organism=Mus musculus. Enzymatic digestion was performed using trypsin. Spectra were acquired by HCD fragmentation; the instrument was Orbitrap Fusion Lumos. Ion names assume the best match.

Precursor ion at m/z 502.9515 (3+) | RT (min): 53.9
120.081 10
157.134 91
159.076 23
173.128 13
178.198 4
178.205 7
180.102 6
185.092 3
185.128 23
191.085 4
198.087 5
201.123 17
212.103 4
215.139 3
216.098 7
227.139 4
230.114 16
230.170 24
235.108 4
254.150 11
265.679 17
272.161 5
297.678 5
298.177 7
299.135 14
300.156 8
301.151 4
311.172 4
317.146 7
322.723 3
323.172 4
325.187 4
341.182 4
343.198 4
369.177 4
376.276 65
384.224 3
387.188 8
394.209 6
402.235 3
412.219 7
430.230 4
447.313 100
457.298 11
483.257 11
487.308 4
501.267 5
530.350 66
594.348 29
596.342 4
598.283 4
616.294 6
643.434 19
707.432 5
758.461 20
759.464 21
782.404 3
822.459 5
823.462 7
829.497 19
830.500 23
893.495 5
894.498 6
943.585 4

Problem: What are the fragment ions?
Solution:
* 376.276 = y1+ +K[TMT6plex]
* 447.313 = y2+ +A
* 594.348 = y3+ +M[Oxidation]
* 297.678 = y3++
* 707.432 = y4+ +I
* 822.459 = y5+ +D
* 893.495 = y6+ +A
* 185.128 = b2+ +AI
* 343.198 = b4+ +TG
* 501.267 = b6+ +AS
* 530.350 = y3-CH4SO+
* 265.679 = y3-CH4SO++
* 643.434 = y4-CH4SO+
* 758.461 = y5-CH4SO+
* 829.497 = y6-CH4SO+
* 325.187 = b4-H2O+
* 483.257 = b6-H2O+
* 596.342 = b7-H2O+
* 782.404 = b9-H2O+
* 157.134 = a2+
* 159.076 = int TG
* 173.128 = int SL-CO
* 198.087 = int GAS-H2O
* 201.123 = int SL
* 212.103 = int TGA-H2O
* 215.139 = int IT
* 216.098 = int GAS
* 230.114 = int TGA
* 254.150 = int ITG-H2O
* 272.161 = int ITG
* 300.156 = int LAD
* 317.146 = int TGAS
* 387.188 = int SLAD
* 230.170 = intact tag

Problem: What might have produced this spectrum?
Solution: AITGASLADIM[Oxidation]AK[TMT6plex] [confident, 98%]

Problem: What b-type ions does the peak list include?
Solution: b2, b4 and b6.